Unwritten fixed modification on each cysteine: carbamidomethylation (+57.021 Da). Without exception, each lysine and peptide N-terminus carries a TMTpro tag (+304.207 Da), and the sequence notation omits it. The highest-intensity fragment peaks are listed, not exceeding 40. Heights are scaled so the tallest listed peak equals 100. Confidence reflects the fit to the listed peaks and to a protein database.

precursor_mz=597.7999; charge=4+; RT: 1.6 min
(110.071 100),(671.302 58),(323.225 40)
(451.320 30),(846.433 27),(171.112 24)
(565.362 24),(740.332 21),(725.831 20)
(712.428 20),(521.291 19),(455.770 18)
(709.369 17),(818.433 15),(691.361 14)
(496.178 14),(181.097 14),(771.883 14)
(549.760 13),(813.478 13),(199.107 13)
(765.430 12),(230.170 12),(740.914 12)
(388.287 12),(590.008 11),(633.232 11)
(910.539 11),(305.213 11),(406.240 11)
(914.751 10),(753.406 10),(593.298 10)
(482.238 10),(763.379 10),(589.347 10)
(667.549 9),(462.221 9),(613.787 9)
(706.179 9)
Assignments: immonium H = 110.071; b9++ = 671.302; y1 = 451.320; b5 = 846.433; internal PT-CO = 171.112; y2 = 565.362; y3 = 712.428; b2 = 521.291; y5++ = 455.770; b4 = 709.369; a5 = 818.433; b4-H2O = 691.361; internal HDQD = 496.178; internal PT-H2O = 181.097; y10++ = 771.883; b7++ = 549.760; y4 = 813.478; internal PT = 199.107; y5 = 910.539; whole tag = 305.213; parent-H2O++++ = 593.298; y10-NH3++ = 763.379; b8++ = 613.787
Peptide call: TDTSHHDQDHPTFNK 0.99
Formula: C90[13C]14H156N26[15N]4O34
Theoretical neutral mass: 2387.1751 Da
Mass error: -1.9 ppm
Share of listed intensity explained: 68%
Protein: Alpha-1-antitrypsin (SERPINA1, P01009)
Organism: Homo sapiens
Neutral mass: 2387.170 Da
Residues the ladder does not order: T1-D2, T3-S4, H6-D7

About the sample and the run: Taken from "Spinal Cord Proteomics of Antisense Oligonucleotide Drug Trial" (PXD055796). The sample was sourced from Homo sapiens. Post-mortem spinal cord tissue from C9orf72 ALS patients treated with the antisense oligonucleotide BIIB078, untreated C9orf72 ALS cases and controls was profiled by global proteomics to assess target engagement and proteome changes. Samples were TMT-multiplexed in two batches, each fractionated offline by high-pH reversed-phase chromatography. Recorded for this sample: run type: fraction series; material: spinal cord tissue; extract: high-pH reversed-phase peptide fraction; fraction: 58. Peptides were produced with trypsin as the protease. Fragmentation: HCD; instrument: Orbitrap Astral.